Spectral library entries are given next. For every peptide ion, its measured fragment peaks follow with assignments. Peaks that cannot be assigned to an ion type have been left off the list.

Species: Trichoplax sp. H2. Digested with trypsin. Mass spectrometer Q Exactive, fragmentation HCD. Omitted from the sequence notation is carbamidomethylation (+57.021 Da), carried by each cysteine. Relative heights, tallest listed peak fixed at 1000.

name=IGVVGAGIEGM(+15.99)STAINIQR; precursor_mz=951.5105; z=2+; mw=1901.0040
Mass|RelativeIntensity|Annotation
171.112|105|b2
175.118|312|y1
215.137|55|internal-IE-CO
225.123|58|internal-IE-H2O
228.133|84|internal-IN
242.149|529|internal-IQ
243.132|91|internal-IE
256.166|52|internal-GVV
270.181|1000|b3
285.155|102|internal-VGAG
299.172|169|internal-AIN
303.177|359|y2
313.185|83|internal-GVVG
327.202|55|internal-VVGA
341.254|216|a4
369.248|82|b4
416.259|118|y3
469.311|95|a6
497.307|72|b6
526.334|119|a7
530.304|810|y4
536.316|87|b7-H2O
554.329|242|b7
643.390|219|y5
667.410|90|b8
714.422|118|y6
767.375|66|y15²⁺
815.474|78|y7
902.500|267|y8
942.993|67|precursor-NH3²⁺
1042.562|320|y10-CH4SO
1049.544|111|y9
1106.556|574|y10
1171.610|428|y11-CH4SO
1217.590|60|y11-H2O
1235.601|912|y11
1341.707|267|y13-CH4SO
1405.718|387|y13
1469.766|191|y15-CH4SO
1470.763|243|y15-CH4SO iso1
1476.770|80|y14
1533.760|376|y15
Match confidence: near certain, 99%

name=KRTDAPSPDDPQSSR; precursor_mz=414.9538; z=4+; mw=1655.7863
Mass|RelativeIntensity|Annotation
157.096|32|internal-PS-CO
158.092|109|y1-NH3
167.081|32|internal-PS-H2O
175.071|35|internal-SS
175.119|269|y1
185.092|198|internal-PS
213.087|326|internal-PD
226.119|131|internal-PQ
242.628|54|b4-NH3²⁺
245.124|43|y2-NH3
251.146|37|b4²⁺
256.129|99|internal-APS
262.150|126|y2
278.646|36|y5-H2O²⁺
279.137|400|y5-NH3²⁺
287.651|444|y5²⁺
328.114|528|internal-PDD
331.173|55|y3-H2O
332.155|28|y3-NH3
349.183|1000|y3
369.697|56|b7-H2O²⁺
378.704|279|b7²⁺
427.227|33|b8²⁺
442.205|55|y8-H2O²⁺
459.237|46|y4-H2O
460.213|377|y4-NH3
477.242|382|y4
484.744|176|b9²⁺
501.279|207|b4
533.249|101|b10-H2O²⁺
542.259|308|b10²⁺
555.291|98|b5-NH3
556.284|34|y5-H2O
572.317|272|b5
574.294|218|y5
738.391|208|b7-H2O
739.384|60|b7-NH3
756.399|222|b7
Match confidence: near certain, 99%

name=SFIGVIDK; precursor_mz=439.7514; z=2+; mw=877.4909
Mass|RelativeIntensity|Annotation
72.081|247|Imm-V
84.081|64|Imm-K-NH3
86.097|1000|Imm-L/I
120.081|179|Imm-F
129.102|78|y1-H2O
130.086|35|y1-NH3
143.118|82|internal-IG-CO
147.113|77|y1
171.113|29|internal-IG
207.112|417|a2
235.108|83|b2
262.137|62|y2
270.181|30|internal-IGV
375.224|38|y3
531.314|90|y5
644.396|50|y6
Match confidence: very likely, 95%

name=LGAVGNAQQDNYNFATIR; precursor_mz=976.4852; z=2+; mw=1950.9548
Mass|RelativeIntensity|Annotation
143.117|68|a2
171.113|548|b2
175.119|553|y1
228.135|110|internal-GAV
242.149|1000|b3
243.109|86|internal-GNA
271.139|97|internal-VGN
285.156|87|internal-GAVG
288.202|298|y2
342.175|118|internal-AVGN
389.250|558|y3
460.288|612|y4
495.256|512|b6-NH3
512.285|89|b6
566.293|149|b7-NH3
607.355|383|y5
721.399|423|y6
855.911|92|y15²⁺
884.461|421|y7
998.500|425|y8
1113.535|875|y9
1224.555|135|y10-NH3
1241.594|952|y10
1351.633|99|y11-H2O
1352.612|358|y11-NH3
1369.648|698|y11
1440.691|574|y12
1554.729|130|y13
Match confidence: near certain, 99%